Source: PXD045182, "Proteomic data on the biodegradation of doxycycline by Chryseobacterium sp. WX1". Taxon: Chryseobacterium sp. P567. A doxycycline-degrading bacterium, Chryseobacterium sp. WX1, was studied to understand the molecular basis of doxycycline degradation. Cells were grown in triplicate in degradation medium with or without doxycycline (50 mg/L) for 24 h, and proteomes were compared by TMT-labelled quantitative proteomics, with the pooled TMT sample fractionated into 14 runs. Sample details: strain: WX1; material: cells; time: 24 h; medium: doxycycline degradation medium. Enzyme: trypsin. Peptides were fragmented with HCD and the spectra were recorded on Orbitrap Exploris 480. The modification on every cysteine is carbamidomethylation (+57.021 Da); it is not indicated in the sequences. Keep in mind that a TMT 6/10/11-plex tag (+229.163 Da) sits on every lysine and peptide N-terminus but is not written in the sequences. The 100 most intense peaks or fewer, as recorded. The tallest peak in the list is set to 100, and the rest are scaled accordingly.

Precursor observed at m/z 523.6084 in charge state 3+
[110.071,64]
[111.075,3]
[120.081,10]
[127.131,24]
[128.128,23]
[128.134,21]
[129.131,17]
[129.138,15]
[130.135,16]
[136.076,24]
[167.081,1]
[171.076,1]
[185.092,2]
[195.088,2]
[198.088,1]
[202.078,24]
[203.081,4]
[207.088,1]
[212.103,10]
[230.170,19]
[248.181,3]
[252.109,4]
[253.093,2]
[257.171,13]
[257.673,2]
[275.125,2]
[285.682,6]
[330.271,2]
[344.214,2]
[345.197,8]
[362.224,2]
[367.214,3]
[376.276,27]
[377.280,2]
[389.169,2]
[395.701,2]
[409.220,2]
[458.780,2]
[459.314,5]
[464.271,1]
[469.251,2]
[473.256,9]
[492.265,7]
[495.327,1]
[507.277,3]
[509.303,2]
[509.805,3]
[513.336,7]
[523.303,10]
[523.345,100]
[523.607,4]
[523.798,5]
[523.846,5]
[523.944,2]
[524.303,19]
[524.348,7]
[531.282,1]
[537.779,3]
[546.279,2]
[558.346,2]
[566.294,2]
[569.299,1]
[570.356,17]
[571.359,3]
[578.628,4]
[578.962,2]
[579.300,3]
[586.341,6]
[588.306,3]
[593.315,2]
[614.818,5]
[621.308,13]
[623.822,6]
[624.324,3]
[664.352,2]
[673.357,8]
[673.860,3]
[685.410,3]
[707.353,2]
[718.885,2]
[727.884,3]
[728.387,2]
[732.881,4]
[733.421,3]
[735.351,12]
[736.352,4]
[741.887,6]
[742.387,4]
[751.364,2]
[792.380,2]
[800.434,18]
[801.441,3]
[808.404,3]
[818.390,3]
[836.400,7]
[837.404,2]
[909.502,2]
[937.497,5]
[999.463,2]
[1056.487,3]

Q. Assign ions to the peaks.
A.
110.071	H immonium
376.276	y1
127.131	reporter ion
136.076	Y immonium
128.128	reporter ion
128.134	reporter ion
230.170	intact tag
129.131	reporter ion
570.356	y3
130.135	reporter ion
129.138	reporter ion
621.308	b3
257.171	y2^2
735.351	b4
120.081	F immonium
345.197	b1
836.400	b5
513.336	y2
492.265	b2
285.682	y3^2
736.352	b4 M+1
523.607	p^3
367.214	y4^2
733.421	y4
571.359	y3 M+1
1056.487	b7
808.404	a5
818.390	b5-H2O
111.075	H immonium M+1
377.280	y1 M+1
257.673	y2^2 M+1
593.315	a3
195.088	internal-GH
409.220	y5-NH3^2
999.463	b6
837.404	b5 M+1
707.353	a4
523.944	p^3 M+1
464.271	a2
495.327	y2-H2O

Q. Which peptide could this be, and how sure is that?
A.
#1 DFENTYGHK (prob. 0.99)

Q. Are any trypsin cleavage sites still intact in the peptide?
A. Count: 0.

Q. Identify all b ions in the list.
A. b1, b2, b3, b4, b5, b6 and b7.

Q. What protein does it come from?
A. Serine hydroxymethyltransferase (glyA, A0AAD0YTT6, Chryseobacterium indologenes), residues 234 to 242 (not unique: other genes encoding it, 1).

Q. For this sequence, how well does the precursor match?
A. m/z calculated: 523.6085. Resulting error: -0.2 ppm.